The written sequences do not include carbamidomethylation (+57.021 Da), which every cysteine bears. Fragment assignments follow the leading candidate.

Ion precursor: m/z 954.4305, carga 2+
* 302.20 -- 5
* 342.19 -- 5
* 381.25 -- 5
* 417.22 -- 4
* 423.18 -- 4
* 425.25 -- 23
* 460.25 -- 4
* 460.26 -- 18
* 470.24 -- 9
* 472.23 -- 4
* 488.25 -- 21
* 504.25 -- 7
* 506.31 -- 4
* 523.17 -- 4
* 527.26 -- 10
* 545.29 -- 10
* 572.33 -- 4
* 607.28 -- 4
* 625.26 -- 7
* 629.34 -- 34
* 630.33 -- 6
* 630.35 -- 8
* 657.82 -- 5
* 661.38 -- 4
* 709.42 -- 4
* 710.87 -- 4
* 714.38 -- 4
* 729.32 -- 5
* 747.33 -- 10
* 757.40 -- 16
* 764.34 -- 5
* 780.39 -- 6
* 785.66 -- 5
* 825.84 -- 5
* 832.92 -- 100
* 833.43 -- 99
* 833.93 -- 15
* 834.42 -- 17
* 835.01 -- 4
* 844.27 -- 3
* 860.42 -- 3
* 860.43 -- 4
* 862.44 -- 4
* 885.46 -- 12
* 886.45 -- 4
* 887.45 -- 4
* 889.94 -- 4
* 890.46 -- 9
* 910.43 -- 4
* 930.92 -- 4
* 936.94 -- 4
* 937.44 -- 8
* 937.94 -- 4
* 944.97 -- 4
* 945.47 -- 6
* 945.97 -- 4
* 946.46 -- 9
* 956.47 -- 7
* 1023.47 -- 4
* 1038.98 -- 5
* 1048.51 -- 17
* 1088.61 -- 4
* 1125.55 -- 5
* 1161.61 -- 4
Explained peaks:
mz,ion
425.25,y3+ +YSR
572.33,y4+ +F
629.34,y5+ +G
757.40,y6+ +Q
885.46,y7+ +Q
1048.51,y8+ +Y
1161.61,y9+ +I
710.87,y12++ +GN[Deamidated]S
832.92,y14++ +PF
889.94,y15++ +N
488.25,b4+
545.29,b5+ +G
747.33,b7+ +N[Deamidated]S
860.43,b8+ +I
1023.47,b9+ +Y
470.24,b4-H2O+
527.26,b5-H2O+
729.32,b7-H2O+
460.26,a4+
945.47,precursor-H2O++
630.33,y5+ iso1
886.45,y7+ iso1
Rank 1: ENPFGN[Deamidated]SIYQQGFYSR
Confidence: 0.95
Formula: C86H118N22O28
Calculated mass: 1906.8486 Da
Precursor mass error: -1.1 ppm
Matched intensity: 50%
Source protein: Vacuolar membrane protease (PFF1, P38244)
Location: 254-269
Observed mass: 1906.846 Da
Order not shown by the fragments: P3-F4, N6-S7, Y14-R16

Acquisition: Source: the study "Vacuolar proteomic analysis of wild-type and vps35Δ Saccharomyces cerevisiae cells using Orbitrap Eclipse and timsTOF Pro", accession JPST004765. Organism of origin: Saccharomyces cerevisiae. Experimental condition: strain: BY4741; material: isolated vacuoles; genotype: vps35 deletion; time: stationary phase. The digest was prepared with trypsin. The fragment scans are low resolution (about ±0.5 m/z).